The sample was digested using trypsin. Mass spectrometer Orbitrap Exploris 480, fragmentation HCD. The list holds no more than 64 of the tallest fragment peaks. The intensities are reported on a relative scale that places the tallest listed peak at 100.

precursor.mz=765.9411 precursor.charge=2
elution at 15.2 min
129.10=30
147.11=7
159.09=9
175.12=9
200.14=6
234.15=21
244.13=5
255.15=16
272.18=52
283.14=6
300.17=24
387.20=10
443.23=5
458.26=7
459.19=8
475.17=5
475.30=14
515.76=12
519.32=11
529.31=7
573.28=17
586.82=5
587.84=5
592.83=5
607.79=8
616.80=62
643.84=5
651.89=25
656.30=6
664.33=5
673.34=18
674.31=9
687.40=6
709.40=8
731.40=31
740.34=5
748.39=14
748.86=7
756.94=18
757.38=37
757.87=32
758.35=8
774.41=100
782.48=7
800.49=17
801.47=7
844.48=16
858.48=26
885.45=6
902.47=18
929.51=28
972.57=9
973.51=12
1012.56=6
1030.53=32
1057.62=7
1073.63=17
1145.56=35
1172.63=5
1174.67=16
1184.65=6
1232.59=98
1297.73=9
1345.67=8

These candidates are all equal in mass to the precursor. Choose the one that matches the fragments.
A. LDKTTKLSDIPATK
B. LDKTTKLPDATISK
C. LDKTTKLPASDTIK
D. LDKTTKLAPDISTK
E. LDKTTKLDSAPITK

B
How many b and y ions does each candidate match? 12 for A, 18 for B, 12 for C, 12 for D and 12 for E.

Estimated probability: 0.99
Peak identities: y1 +K at 147.11 | y2 +S at 234.15 | y5 +ATI at 519.32 | y7 +PD at 731.40 | y8 +L at 844.48 | y9 +K at 972.57 | y10 +T at 1073.63 | y11 +T at 1174.67 | y11(2+) at 587.84 | y12(2+) +K at 651.89 | y13(2+) +D at 709.40 | b4 at 458.26 | b6 +TK at 687.40 | b7 +L at 800.49 | b9 +PD at 1012.56 | b11 +AT at 1184.65 | b11(2+) at 592.83 | b12 +I at 1297.73 | y1-H2O at 129.10 | b7-H2O at 782.48 | parent-H2O(2+) at 756.94